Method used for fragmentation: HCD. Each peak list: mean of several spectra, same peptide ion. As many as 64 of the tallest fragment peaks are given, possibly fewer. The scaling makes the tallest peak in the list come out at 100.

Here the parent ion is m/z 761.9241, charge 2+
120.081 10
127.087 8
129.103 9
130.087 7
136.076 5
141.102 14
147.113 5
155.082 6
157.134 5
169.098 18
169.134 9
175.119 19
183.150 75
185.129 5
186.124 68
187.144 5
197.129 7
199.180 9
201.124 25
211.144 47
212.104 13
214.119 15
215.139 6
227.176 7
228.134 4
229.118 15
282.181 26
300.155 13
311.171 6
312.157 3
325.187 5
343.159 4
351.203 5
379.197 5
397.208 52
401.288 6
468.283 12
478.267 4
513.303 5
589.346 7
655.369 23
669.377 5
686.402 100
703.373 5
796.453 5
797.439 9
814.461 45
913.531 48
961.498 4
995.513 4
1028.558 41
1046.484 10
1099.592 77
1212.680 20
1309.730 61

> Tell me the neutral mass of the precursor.
Evaluating 2 × (m/z − 1.00728) gives 1521.834 Da.

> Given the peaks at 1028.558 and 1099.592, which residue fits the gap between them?
Here the gap is 71.034, a match for alanine (A) with its residue mass of 71.037.

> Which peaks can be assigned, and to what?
[(175.119, "y1 +R"), (401.288, "y3 +LL"), (589.346, "y5 +GM"), (686.402, "y6 +P"), (814.461, "y7 +Q"), (913.531, "y8 +V"), (1028.558, "y9 +D"), (1099.592, "y10 +A"), (1212.680, "y11 +L"), (1309.730, "y12 +P"), (655.369, "y12²⁺"), (214.119, "b2 +NV"), (311.171, "b3 +P"), (669.377, "y6-NH3"), (797.439, "y7-NH3"), (478.267, "b5-NH3"), (186.124, "a2"), (127.087, "int. PG-CO"), (155.082, "int. PG"), (157.134, "int. LA-CO"), (169.134, "int. VP-CO"), (183.150, "int. PL-CO"), (185.129, "int. LA"), (197.129, "int. VP"), (199.180, "int. LL-CO"), (211.144, "int. PL"), (227.176, "int. LL"), (228.134, "int. VQ"), (282.181, "int. PLA"), (300.155, "int. LAD"), (325.187, "int. VQP"), (343.159, "int. DVQ"), (397.208, "int. PLAD")]

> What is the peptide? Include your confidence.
{"NVPLADVQPGMLLR": "99%"}

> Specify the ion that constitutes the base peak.
The ion y6 gives the peak at m/z 686.402; it corresponds to the last 6 residues (PGMLLR), charge 1+.